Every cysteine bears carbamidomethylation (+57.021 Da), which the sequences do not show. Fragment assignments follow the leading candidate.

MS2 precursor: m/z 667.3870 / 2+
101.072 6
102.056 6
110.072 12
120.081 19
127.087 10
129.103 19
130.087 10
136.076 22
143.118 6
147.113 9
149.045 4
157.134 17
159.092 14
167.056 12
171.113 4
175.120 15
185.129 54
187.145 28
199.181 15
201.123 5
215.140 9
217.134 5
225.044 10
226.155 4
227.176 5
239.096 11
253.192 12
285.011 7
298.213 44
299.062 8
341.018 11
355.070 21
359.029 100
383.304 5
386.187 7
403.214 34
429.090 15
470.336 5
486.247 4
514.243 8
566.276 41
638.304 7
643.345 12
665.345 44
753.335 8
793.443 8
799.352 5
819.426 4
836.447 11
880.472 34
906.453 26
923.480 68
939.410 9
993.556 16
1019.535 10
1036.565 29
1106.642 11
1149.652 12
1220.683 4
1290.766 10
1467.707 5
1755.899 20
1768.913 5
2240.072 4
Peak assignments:
| m/z | ion |
|---|---|
| 175.120 | y1 +R |
| 403.214 | y3 +PM |
| 566.276 | y4 +Y |
| 665.345 | y5 +V |
| 836.447 | y6 +K[Carbamyl] |
| 923.480 | y7 +S |
| 1036.565 | y8 +I |
| 1149.652 | y9 +L |
| 1220.683 | y10 +A |
| 185.129 | b2 +IA |
| 298.213 | b3 +L |
| 386.187 | y3-NH3 |
| 819.426 | y6-NH3 |
| 906.453 | y7-NH3 |
| 1019.535 | y8-NH3 |
| 157.134 | a2 |
| 199.181 | internal LI-CO |
| 201.123 | internal IS |
| 227.176 | internal LI |
| 136.076 | immonium Y |
Ranked matches:
#1 IALISK[Carbamyl]VYPMR, probability 0.90
Calculated mass: 1332.7588 Da
Intensity explained: 46%
Bonds covered: 9 of 10
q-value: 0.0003
Observed mass: 1332.759 Da
Stretches of unproven order: P9-M10

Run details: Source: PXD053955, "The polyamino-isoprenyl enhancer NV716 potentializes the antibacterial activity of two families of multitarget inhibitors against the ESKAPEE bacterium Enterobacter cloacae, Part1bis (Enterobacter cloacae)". The sample was taken from Enterobacter cloacae. Conditions of this sample: strain: ATCC 23355; material: cell lysate; extract: streptavidin enrichment of click-labelled proteins. Digestion enzyme: trypsin. For these measurements the instrument was Q Exactive Plus. Fragments with a clear isotope pattern were recalculated as singly charged ions.